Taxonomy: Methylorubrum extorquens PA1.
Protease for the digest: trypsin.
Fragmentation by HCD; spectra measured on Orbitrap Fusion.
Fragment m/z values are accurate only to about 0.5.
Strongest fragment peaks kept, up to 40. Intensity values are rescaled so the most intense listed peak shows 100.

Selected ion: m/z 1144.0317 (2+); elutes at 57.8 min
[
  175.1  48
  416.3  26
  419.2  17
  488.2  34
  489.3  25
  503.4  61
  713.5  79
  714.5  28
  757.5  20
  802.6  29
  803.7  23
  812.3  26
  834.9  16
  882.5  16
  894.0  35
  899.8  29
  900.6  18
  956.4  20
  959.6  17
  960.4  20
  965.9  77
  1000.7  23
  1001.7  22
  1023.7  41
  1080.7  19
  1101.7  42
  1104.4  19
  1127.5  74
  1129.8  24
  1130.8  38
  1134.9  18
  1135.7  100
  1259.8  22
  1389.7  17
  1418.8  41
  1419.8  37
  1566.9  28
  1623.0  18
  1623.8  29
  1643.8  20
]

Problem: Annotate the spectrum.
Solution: y1 +R 175.1; y3 +LK 416.3; y4 +S 503.4; y6 +PI 713.5; y8 +GE 899.8; y9 +T 1000.7; y10 +E 1129.8; y12 +C[+57.0215]E 1418.8; y14 +GF 1623.0; y14(2+) 812.3; y17(2+) +GSY 965.9; y8-NH3 882.5; a15 1643.8; precursor-H2O(2+) 1134.9; y6 13C 714.5; y12 13C 1419.8

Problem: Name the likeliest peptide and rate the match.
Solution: LEDGSYGFC[+57.0215]EETGEPISLKR
Probability correct: 99%
Close rivals: none

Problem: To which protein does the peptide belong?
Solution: RNA polymerase-binding transcription factor DksA (dksA, A0A1S1P8R3), residues 93 to 112.

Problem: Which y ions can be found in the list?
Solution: y1, y3, y4, y6, y8, y9, y10, y12, y14 and y17.

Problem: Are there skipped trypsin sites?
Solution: Missed cleavage count: 1; located after K19.